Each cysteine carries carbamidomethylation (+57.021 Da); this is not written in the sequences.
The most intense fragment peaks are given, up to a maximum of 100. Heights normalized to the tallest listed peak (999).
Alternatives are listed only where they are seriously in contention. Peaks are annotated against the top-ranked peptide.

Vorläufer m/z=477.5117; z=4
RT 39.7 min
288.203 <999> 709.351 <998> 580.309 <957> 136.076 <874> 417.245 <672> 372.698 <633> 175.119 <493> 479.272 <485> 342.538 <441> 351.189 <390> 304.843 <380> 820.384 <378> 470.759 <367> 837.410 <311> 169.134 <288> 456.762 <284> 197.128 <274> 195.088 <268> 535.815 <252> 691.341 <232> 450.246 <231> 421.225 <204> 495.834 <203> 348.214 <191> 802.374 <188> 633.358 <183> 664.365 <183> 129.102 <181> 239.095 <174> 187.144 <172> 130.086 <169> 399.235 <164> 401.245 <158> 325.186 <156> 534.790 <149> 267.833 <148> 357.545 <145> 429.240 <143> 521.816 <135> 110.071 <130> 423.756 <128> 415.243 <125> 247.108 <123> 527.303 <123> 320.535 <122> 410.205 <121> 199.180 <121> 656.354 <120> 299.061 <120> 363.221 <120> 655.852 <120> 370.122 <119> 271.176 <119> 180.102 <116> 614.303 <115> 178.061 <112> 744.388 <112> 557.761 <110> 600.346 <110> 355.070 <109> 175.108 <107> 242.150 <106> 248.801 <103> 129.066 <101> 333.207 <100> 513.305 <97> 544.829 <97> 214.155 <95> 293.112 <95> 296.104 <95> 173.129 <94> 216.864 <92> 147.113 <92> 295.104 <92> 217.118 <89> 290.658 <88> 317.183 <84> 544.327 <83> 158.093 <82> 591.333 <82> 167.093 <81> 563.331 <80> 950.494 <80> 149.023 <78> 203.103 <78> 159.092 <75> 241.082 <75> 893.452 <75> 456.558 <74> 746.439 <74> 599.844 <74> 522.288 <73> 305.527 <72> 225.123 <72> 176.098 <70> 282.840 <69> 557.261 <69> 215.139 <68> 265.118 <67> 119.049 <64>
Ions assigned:
110.071: imm H
136.076: imm Y
158.093: y1-NH3
167.093: a2
169.134: internal PV-CO
175.119: y1
176.098: b3²⁺
195.088: b2
197.128: internal PV
214.155: internal QL-CO
242.150: internal QL
265.118: internal EY-CO
271.176: y2-NH3
288.203: y2
290.658: y4²⁺
293.112: internal EY
317.183: b6²⁺
325.186: internal PVQ
351.189: b3
357.545: b10³⁺
399.235: y3-H2O
410.205: y6-H2O²⁺
415.243: b8²⁺
417.245: y3
470.759: b9-NH3²⁺
479.272: b9²⁺
527.303: b10-NH3²⁺
535.815: b10²⁺
580.309: y4
591.333: b11-NH3²⁺
599.844: b11²⁺
600.346: b11²⁺ M+1
633.358: b6
655.852: b12-NH3²⁺
656.354: b12-NH3²⁺ M+1
664.365: b12²⁺
691.341: y5-H2O
709.351: y5
820.384: y6-NH3
837.410: y6
950.494: y7
Possible sequences:
1. GHRPGKPVQLQEYEIR	99%
Mods: none
Error: +0.2 ppm
Share of listed intensity explained: 58%
Cleavages seen: 11 of 15
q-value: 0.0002
Protein: Serine/threonine-protein phosphatase (A0A0F7SQM2)
Position in protein: 23-38
Protein's organism: Phaffia rhodozyma
Precursor neutral mass: 1906.018 Da
Order taken from the database: G1-H2, P4-K6, P7-V8

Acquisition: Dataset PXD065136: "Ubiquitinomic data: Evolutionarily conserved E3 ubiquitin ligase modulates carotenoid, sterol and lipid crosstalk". The sample originates from Phaffia rhodozyma. Sample details: strain: CBS 6938; genotype: wild type; material: cells; time: 12 h culture; extract: K-ε-GG ubiquitin remnant peptide enrichment. enzyme=trypsin. Instrument = Q Exactive HF-X; fragmentation = HCD.